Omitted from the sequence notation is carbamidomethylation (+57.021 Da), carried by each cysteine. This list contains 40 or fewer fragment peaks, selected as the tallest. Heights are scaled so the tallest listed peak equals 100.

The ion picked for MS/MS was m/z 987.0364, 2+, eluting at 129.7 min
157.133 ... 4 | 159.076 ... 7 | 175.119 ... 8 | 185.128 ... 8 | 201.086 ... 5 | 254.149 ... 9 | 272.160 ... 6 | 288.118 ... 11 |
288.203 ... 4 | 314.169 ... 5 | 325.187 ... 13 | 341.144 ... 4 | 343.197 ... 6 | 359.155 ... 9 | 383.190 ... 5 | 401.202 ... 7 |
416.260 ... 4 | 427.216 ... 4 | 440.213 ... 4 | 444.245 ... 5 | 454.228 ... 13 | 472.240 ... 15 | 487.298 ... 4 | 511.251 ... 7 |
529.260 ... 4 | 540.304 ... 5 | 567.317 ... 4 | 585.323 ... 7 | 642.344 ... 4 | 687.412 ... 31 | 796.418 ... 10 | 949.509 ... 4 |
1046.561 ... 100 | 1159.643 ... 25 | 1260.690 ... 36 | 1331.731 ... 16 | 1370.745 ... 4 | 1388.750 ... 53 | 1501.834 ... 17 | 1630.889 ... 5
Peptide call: ALSAELGATLPFDSLAQLR
Chance of being right: 0.99
Runners-up: none close
Mods: none; Monoisotopic mass: 1972.0629 Da; Precursor error: -2.4 ppm; Backbone bonds with an ion: 15 of 18; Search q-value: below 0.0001; Residues whose order the peaks leave open: A1-L2, F12-D13, S14-L15
Ions assigned: {"y9": 1046.561, "y13": 1388.750, "y11": 1260.690, "y6": 687.412, "y10": 1159.643, "y14": 1501.834, "y12": 1331.731, "b5": 472.240, "b5-H2O": 454.228, "b4-H2O": 325.187, "internal SAE": 288.118, "b9-H2O": 796.418, "b3-H2O": 254.149, "b2": 185.128, "y1": 175.119, "internal LSAE": 401.202, "b6": 585.323, "internal SA": 159.076, "b4": 343.197, "b3": 272.160, "y15": 1630.889, "a5": 444.245, "internal AEL": 314.169, "internal AE": 201.086, "a2": 157.133, "y13-H2O": 1370.745, "b7": 642.344, "y4": 487.298, "b6-H2O": 567.317, "y2": 288.203, "y8": 949.509, "y3": 416.260}

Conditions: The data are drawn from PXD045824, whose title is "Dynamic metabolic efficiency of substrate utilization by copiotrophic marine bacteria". Organisms in this study: Alteromonas macleodii and Ruegeria pomeroyi DSS-3. Sample details: strain: DSS-3; material: cells; medium: acetate. The sample was digested using trypsin. Spectra from Orbitrap Fusion.